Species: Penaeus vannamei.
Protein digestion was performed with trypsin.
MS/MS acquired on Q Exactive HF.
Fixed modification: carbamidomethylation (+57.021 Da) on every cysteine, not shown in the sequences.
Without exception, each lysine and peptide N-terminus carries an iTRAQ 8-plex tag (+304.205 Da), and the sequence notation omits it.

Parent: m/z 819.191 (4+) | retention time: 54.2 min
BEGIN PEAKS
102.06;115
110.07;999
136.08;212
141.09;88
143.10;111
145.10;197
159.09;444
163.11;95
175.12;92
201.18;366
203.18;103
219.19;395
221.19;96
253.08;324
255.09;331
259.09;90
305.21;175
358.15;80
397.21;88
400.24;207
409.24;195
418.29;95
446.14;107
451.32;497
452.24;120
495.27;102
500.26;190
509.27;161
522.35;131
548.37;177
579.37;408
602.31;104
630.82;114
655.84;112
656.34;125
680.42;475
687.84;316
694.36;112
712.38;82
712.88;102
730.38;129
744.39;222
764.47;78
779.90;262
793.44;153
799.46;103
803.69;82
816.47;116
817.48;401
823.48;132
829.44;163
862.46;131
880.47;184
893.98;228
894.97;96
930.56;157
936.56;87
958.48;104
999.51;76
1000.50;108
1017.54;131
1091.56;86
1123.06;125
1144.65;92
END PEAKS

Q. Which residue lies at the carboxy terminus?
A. That is lysine (K).

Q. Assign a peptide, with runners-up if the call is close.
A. M[+15.9949]IEVSHWGNIAVEETIDVLHTGAK, 99%

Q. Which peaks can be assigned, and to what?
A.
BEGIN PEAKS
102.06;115 [imm. E]
110.07;999 [imm. H]
136.08;212 [none]
141.09;88 [none]
143.10;111 [none]
145.10;197 [none]
159.09;444 [imm. W]
163.11;95 [none]
175.12;92 [none]
201.18;366 [none]
203.18;103 [none]
219.19;395 [none]
221.19;96 [none]
253.08;324 [none]
255.09;331 [none]
259.09;90 [internal EE]
305.21;175 [tag ion]
358.15;80 [internal WGN]
397.21;88 [none]
400.24;207 [y5-H2O++]
409.24;195 [y5++]
418.29;95 [none]
446.14;107 [none]
451.32;497 [y1]
452.24;120 [b1]
495.27;102 [none]
500.26;190 [b6-H2O++]
509.27;161 [b6++]
522.35;131 [y2]
548.37;177 [none]
579.37;408 [y3]
602.31;104 [b7++]
630.82;114 [b8++]
655.84;112 [none]
656.34;125 [none]
680.42;475 [y4]
687.84;316 [b9++]
694.36;112 [none]
712.38;82 [none]
712.88;102 [none]
730.38;129 [none]
744.39;222 [b10++]
764.47;78 [none]
779.90;262 [b11++]
793.44;153 [b4]
799.46;103 [y5-H2O]
803.69;82 [none]
816.47;116 [b5-CH4SO]
817.48;401 [y5]
823.48;132 [none]
829.44;163 [b12++]
862.46;131 [b5-H2O]
880.47;184 [b5]
893.98;228 [y14++]
894.97;96 [none]
930.56;157 [y6]
936.56;87 [none]
958.48;104 [b14++]
999.51;76 [b6-H2O]
1000.50;108 [none]
1017.54;131 [b6]
1091.56;86 [none]
1123.06;125 [b17++]
1144.65;92 [y8]
END PEAKS